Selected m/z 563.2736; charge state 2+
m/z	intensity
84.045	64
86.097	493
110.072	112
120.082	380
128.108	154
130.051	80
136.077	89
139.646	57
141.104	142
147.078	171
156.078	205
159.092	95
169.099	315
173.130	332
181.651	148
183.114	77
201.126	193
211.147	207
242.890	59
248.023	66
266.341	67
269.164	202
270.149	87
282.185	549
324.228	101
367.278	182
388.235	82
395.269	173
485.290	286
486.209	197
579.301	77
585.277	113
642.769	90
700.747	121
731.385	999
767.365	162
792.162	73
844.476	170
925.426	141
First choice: VTSAGMYFLH (0.99)
Theoretical neutral mass: 1124.5325 Da | Mass error: +0.2 ppm | Matched intensity: 35% | Backbone bonds with an ion: 5 of 9 | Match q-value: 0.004 | Termini: one end was not made by the enzyme
Assigned peaks: 156.08 -> y1, 269.16 -> y2, 579.30 -> y4, 767.37 -> y6, 925.43 -> y8, 201.13 -> b2, 183.11 -> b2-18, 270.15 -> b3-18, 173.13 -> a2, 86.10 -> immonium L/I, 110.07 -> immonium H, 120.08 -> immonium F, 136.08 -> immonium Y

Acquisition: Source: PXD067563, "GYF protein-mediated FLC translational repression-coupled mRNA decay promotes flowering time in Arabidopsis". Source organism: Arabidopsis thaliana. The proteins underwent trypsin digestion. Acquired on Orbitrap Eclipse with HCD.